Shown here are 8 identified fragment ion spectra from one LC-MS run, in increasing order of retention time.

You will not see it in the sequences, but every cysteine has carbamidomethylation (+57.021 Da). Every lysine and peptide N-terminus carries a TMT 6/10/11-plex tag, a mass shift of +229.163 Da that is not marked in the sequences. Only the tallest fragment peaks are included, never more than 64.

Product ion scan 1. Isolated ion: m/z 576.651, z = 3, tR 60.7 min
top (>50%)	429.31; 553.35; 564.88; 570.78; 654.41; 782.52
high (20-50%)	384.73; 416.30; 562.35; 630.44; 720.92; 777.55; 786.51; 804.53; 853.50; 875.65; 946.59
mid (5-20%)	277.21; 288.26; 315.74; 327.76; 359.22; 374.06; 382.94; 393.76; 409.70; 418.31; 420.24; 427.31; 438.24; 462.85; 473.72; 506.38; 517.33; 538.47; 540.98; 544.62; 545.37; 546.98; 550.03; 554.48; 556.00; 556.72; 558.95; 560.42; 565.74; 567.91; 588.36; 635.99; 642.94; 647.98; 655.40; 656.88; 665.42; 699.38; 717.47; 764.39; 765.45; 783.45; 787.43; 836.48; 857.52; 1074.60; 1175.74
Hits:
1. WTLSSAAQTHQLR: very high, 99%
Calculated monoisotopic mass: 1726.9318 Da; Matched intensity: 76%; Protein: GEM-interacting protein (GMIP, Q9P107)
Annotation: {"y4(2+)": 277.21, "y2": 288.26, "y5(2+)": 327.76, "b4(2+)": 359.22, "y6-H2O(2+)": 382.94, "y3 or b1": 416.30, "y7-H2O(2+)": 418.31, "y7(2+)": 427.31, "b6-H2O(2+)": 429.31, "b6(2+) or y12(3+)": 438.24, "y8(2+)": 462.85, "b7(2+)": 473.72, "y9(2+)": 506.38, "b2": 517.33, "y10-H2O(2+)": 540.98, "y10(2+)": 550.03, "y4": 553.35, "y4 isotope": 554.48, "precursor-H2O(3+)": 570.78, "b9(2+)": 588.36, "b3": 630.44, "b10-H2O(2+) or y12-H2O(2+)": 647.98, "y5": 654.41, "y5 isotope": 655.40, "y12(2+) or b10(2+)": 656.88, "b4-H2O": 699.38, "b4": 717.47, "b11(2+)": 720.92, "b12(2+)": 777.55, "y6": 782.52, "y6 isotope": 783.45, "b5-H2O": 786.51, "b5-H2O isotope": 787.43, "b5": 804.53, "y7-NH3": 836.48, "y7": 853.50, "b6-H2O": 857.52, "b6": 875.65, "b7": 946.59, "b8": 1074.60, "b9": 1175.74}

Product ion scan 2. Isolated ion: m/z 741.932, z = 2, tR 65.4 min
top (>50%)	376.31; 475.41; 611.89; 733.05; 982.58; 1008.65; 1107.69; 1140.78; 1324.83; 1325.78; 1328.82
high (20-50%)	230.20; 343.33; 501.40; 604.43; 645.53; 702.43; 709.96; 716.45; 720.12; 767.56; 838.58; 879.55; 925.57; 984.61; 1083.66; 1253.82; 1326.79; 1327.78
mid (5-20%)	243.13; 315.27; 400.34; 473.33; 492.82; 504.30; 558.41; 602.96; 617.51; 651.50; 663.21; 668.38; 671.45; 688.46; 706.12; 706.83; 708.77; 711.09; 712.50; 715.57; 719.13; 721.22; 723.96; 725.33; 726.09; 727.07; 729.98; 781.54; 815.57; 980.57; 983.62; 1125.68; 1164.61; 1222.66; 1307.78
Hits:
1. LGTGSAYEVK: very high, 99%
Calculated monoisotopic mass: 1481.8495 Da; Matched intensity: 54%; Protein: Microtubule-associated serine/threonine-protein kinase 2 (MAST2, Q6P0Q8)
Annotation: {"a1": 315.27, "b1": 343.33, "y1": 376.31, "b2": 400.34, "a3": 473.33, "y2": 475.41, "b3": 501.40, "b4": 558.41, "y3": 604.43, "a5": 617.51, "b5": 645.53, "a6": 688.46, "b6": 716.45, "precursor-H2O(2+)": 733.05, "y4": 767.56, "y5": 838.58, "b7": 879.55, "y6": 925.57, "a8": 980.57, "y7": 982.58, "y7 isotope": 983.62, "b8": 1008.65, "y8": 1083.66, "b9": 1107.69, "y9": 1140.78}

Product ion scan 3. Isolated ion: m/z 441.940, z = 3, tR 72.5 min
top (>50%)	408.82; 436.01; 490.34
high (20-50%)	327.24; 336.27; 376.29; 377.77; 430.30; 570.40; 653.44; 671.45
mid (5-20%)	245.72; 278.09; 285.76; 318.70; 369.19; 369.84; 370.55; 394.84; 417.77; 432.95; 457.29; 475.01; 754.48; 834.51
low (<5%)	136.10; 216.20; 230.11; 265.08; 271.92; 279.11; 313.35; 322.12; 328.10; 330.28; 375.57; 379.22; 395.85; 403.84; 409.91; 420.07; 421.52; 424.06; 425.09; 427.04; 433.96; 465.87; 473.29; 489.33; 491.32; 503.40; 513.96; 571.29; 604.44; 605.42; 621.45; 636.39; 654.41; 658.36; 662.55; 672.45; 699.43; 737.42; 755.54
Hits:
1. NILTYNK: very high, 99%
Calculated monoisotopic mass: 1322.7964 Da; Matched intensity: 74%; Protein: Axin interactor, dorsalization-associated protein (AIDA, Q96BJ3)
Annotation: {"Y immonium": 136.10, "y2(2+)": 245.72, "b3(2+)": 285.76, "b4-H2O(2+) or y3(2+)": 327.24, "b4(2+)": 336.27, "y1": 376.29, "y4(2+)": 377.77, "b5-H2O(2+)": 408.82, "b5(2+)": 417.77, "precursor-H2O(3+)": 436.01, "b2": 457.29, "b6-H2O(2+)": 465.87, "y2-NH3": 473.29, "y2": 490.34, "y2 isotope": 491.32, "b3": 570.40, "b3 isotope": 571.29, "y3-NH3": 636.39, "y3": 653.44, "b4": 671.45, "b4 isotope": 672.45, "y4-NH3": 737.42, "y4": 754.48, "y4 isotope": 755.54, "b5": 834.51}

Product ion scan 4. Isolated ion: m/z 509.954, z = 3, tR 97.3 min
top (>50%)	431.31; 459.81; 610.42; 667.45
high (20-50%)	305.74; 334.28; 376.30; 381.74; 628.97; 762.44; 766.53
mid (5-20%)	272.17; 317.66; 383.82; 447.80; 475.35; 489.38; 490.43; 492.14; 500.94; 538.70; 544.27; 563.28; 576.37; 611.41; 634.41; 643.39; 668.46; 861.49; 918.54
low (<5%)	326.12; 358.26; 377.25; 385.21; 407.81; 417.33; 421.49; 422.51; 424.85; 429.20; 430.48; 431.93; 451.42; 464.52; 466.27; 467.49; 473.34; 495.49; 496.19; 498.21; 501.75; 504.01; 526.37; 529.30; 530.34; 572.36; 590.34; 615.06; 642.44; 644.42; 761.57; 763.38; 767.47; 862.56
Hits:
1. FDAAQVGPQIPR: very high, 99%
Calculated monoisotopic mass: 1526.8408 Da; Matched intensity: 72%; Protein: F-box/LRR-repeat protein 15 (FBXL15, Q9H469)
Annotation: {"y2": 272.17, "y5(2+)": 305.74, "y6(2+)": 334.28, "b5(2+)": 381.74, "y7(2+)": 383.82, "y3": 385.21, "b6(2+)": 431.31, "y8(2+)": 447.80, "b7(2+)": 459.81, "b9(2+)": 572.36, "y11(2+)": 576.37, "y5": 610.42, "y5 isotope": 611.41, "b10(2+)": 628.97, "b4": 634.41, "y6": 667.45, "b5": 762.44, "b5 isotope": 763.38, "y7": 766.53, "y7 isotope": 767.47, "b6": 861.49, "b6 isotope": 862.56, "b7": 918.54}

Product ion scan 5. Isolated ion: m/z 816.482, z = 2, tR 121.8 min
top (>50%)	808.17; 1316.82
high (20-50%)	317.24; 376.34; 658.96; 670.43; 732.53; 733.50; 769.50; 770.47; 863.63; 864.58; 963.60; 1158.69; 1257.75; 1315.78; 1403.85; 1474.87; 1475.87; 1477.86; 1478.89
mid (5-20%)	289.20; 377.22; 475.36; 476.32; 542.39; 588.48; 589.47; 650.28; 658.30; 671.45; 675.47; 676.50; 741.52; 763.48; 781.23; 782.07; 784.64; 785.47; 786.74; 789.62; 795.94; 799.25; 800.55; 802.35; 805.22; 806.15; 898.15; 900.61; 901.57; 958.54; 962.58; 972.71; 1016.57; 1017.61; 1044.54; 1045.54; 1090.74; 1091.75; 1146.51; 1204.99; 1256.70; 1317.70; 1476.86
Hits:
1. SPQQVMGSLVK: very high, 99%
Calculated monoisotopic mass: 1630.9482 Da; Matched intensity: 32%
Annotation: {"a1": 289.20, "b1": 317.24, "y1": 376.34, "y1 isotope": 377.22, "y2": 475.36, "b3": 542.39, "y3": 588.48, "b4": 670.43, "b4 isotope": 671.45, "y4": 675.47, "y4 isotope": 676.50, "y5": 732.53, "a5": 741.52, "b5": 769.50, "y6": 863.63, "b6": 900.61, "y7": 962.58, "a8": 1016.57, "b8": 1044.54, "y8": 1090.74, "b10": 1256.70, "y10": 1315.78}

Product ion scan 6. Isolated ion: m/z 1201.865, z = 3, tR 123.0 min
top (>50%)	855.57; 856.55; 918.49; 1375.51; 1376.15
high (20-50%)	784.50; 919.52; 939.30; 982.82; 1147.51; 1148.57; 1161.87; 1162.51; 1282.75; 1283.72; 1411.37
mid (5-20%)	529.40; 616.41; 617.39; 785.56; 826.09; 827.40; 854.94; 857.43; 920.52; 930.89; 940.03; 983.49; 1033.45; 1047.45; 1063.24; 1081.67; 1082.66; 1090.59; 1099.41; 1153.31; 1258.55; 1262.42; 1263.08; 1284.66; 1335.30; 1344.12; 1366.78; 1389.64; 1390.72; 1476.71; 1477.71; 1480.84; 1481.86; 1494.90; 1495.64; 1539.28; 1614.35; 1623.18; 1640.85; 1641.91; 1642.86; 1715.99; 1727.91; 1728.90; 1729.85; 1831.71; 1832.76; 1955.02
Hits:
1. LWSPAAPENSPTCSPESSSGGQGGDPSDEEWR: very high, 99%
Calculated monoisotopic mass: 3602.5695 Da; Matched intensity: 64%; Protein: Vacuolar fusion protein MON1 homolog B (MON1B, Q7L1V2)
Annotation: {"b2": 529.40, "b3": 616.41, "b3 isotope": 617.39, "b5": 784.50, "b5 isotope": 785.56, "y16(2+)": 826.09, "b6": 855.57, "b6 isotope": 856.55, "y7": 918.49, "y7 isotope": 919.52, "y18(2+)": 939.30, "y19(2+)": 982.82, "y8": 1033.45, "b8": 1081.67, "b8 isotope": 1082.66, "y9": 1090.59, "y10": 1147.51, "y10 isotope": 1148.57, "y22(2+)": 1161.87, "y11-NH3": 1258.55, "y24(2+)": 1262.42, "b10": 1282.75, "y26(2+)": 1375.51, "y13": 1389.64, "y13 isotope": 1390.72, "y14": 1476.71, "y14 isotope": 1477.71, "b12": 1480.84, "b12 isotope": 1481.86, "y29(2+)": 1494.90, "b13": 1640.85, "b13 isotope": 1641.91, "b14": 1727.91, "b14 isotope": 1728.90}

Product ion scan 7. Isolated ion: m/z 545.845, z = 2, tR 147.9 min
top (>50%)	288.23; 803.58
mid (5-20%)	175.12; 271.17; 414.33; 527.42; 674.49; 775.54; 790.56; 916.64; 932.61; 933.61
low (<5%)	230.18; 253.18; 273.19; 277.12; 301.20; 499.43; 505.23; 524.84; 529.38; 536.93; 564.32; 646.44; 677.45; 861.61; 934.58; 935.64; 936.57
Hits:
1. ALLFELR: very high, 99%
Calculated monoisotopic mass: 1089.6749 Da; Matched intensity: 85%; Protein: AP-5 complex subunit mu-1 (AP5M1, Q9H0R1)
Annotation: {"y1": 175.12, "y2-NH3": 271.17, "y2": 288.23, "b1": 301.20, "b2": 414.33, "a3": 499.43, "b3": 527.42, "precursor-H2O(2+)": 536.93, "y4": 564.32, "b4": 674.49, "y5": 677.45, "a5": 775.54, "y6": 790.56, "b5": 803.58, "b6": 916.64}

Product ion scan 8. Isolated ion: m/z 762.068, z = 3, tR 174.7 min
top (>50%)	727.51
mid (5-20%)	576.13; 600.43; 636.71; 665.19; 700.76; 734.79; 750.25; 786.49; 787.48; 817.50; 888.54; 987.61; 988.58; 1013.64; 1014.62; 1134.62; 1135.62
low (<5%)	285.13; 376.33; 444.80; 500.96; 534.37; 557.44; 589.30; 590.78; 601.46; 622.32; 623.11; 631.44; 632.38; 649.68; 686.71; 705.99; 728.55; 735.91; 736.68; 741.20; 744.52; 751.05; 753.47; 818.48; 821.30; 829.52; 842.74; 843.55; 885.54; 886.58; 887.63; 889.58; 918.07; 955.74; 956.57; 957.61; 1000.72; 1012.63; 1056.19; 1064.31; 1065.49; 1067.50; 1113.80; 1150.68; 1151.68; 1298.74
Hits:
1. TEEIDAVFHGAVWPQISR: very high, 99%
Calculated monoisotopic mass: 2283.1851 Da; Matched intensity: 45%; Protein: Small subunit processome component 20 homolog (UTP20, O75691)
Annotation: {"y10(2+)": 576.13, "y5": 600.43, "y5 isotope": 601.46, "b9(2+)": 636.71, "y11(2+)": 649.68, "b10(2+)": 665.19, "b11(2+)": 700.76, "y13(2+)": 734.79, "b12(2+)": 750.25, "y6": 786.49, "y6 isotope": 787.48, "b5": 817.50, "b5 isotope": 818.48, "y7": 885.54, "b6": 888.54, "b6 isotope": 889.58, "y8": 956.57, "b7": 987.61, "b7 isotope": 988.58, "y9": 1013.64, "b8": 1134.62, "y10": 1150.68}

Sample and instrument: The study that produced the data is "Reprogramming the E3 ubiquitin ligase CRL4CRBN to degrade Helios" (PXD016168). The sample was sourced from Homo sapiens. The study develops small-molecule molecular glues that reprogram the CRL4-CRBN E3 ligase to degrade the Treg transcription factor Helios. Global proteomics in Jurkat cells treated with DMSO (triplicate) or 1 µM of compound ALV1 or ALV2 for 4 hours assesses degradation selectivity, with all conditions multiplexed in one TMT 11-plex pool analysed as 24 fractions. Conditions of this sample: run type: fraction series; strain: Jurkat; material: cells; health: T-cell acute lymphoblastic leukemia cell line; time: 4 hours; tmt channels: vehicle (DMSO) x3, ALV1 1 µM, ALV2 1 µM; fraction: 15. Digested with trypsin. These are CID spectra acquired on Orbitrap Fusion Lumos. MS2 resolution: low (0.5 m/z tolerance).